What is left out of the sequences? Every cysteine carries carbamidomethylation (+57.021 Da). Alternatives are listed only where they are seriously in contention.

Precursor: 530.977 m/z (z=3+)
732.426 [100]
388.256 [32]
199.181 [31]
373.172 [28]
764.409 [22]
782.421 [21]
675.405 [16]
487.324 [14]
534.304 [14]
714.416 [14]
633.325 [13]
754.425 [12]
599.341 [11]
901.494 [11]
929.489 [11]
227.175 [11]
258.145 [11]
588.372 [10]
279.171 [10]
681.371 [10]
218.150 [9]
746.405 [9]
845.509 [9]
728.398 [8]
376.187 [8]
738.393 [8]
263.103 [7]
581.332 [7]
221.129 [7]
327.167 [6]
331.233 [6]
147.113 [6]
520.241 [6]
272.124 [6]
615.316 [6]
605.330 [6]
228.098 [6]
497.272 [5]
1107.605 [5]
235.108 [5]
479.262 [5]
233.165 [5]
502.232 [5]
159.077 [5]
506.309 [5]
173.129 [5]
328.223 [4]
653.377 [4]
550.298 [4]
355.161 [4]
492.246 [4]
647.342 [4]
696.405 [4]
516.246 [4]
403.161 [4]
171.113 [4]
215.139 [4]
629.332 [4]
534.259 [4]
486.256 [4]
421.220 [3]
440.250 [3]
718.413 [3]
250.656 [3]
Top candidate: LITGVDFIGSTVGLAK
How sure: almost certain
Mods: none; Chemical formula: C73H123N17O22; Explained intensity: 61%; Protein match: Disintegrin and metalloproteinase domain-containing protein 8 (Adam8, Q05910); Protein positions: 285-300; Species: Mus musculus; Neutral mass: 1589.909 Da
Fragment matches: y1 (147.113), int(TG) (159.077), int(IG) (171.113), a2 (199.181), int(IT) (215.139), y2 (218.150), b2 (227.175), int(DF-CO) (235.108), int(TGV) (258.145), int(DF) (263.103), int(GVD) (272.124), b3 (328.223), y3 (331.233), int(TGVD) (373.172), int(DFI) (376.187), y4 (388.256), y5 (487.324), b6-H2O (581.332), y6 (588.372), b6 (599.341), y7 (675.405), y8-H2O (714.416), a7 (718.413), b7-H2O (728.398), y8 (732.426), b7 (746.405), y9 (845.509), y11 (1107.605)

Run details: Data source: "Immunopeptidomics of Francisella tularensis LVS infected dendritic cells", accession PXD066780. MHC-II (I-Ab) complexes were immunoprecipitated with Y-3P antibody, acid-eluted and cleaned by SCX and C18 solid-phase extraction. Bacterial pellets were lysed in SDC and digested with Lys-C/trypsin. Nano-LC C18 reversed phase with positive-mode HCD DDA on a Q Exactive. Prep note: protease digestion skipped. Which instrument? Q Exactive.